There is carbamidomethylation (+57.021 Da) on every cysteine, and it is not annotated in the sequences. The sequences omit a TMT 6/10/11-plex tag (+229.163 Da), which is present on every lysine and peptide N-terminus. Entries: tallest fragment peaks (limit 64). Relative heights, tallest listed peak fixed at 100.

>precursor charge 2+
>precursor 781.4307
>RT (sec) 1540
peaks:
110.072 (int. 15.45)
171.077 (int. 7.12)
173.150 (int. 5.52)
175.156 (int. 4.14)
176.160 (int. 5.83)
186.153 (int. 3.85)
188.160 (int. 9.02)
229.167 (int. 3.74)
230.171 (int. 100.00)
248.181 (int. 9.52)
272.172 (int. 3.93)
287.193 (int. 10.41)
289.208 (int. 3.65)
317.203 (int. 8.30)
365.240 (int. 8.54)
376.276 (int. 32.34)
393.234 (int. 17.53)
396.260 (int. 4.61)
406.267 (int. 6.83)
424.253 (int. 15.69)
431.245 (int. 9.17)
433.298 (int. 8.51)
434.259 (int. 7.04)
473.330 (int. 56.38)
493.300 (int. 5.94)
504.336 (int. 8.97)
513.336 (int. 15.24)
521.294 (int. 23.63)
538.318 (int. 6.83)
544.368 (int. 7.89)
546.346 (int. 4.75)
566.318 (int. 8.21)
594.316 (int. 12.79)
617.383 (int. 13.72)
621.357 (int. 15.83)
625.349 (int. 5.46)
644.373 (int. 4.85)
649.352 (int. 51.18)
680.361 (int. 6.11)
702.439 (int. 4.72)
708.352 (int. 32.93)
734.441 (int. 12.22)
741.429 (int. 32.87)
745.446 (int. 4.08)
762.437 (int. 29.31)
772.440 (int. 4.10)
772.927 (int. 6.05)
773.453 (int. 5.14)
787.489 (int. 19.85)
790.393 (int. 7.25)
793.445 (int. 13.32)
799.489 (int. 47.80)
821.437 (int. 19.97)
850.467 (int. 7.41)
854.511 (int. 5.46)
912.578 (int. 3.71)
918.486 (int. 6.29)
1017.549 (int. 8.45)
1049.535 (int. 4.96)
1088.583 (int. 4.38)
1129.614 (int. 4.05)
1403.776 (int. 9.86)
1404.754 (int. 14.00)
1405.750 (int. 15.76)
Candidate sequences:
1) SNYNLPMHK: 99%
Matched intensity: 39%
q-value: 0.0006
Neutral mass: 1560.847 Da
Stretches of unproven order: none
Matched peaks: whole tag (230.171) | b4 (708.352) | y4 (741.429) | y1 (376.276) | b5 (821.437) | H immonium (110.072) | y2 (513.336) | a5 (793.445) | b3 (594.316) | b2 (431.245) | b1 (317.203) | y7++ (566.318) | b6 (918.486) | a4 (680.361) | precursor-NH3++ (772.927) | y5 (854.511) | b7 (1049.535) | y3 (644.373) | a1 (289.208)

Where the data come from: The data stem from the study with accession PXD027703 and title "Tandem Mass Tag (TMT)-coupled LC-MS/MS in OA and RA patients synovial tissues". Taxon: Homo sapiens. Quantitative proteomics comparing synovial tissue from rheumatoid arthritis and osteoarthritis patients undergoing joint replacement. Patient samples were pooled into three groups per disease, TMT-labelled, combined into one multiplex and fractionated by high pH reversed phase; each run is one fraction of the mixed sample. Enzymatic digestion was performed using trypsin. These are HCD spectra acquired on Q Exactive.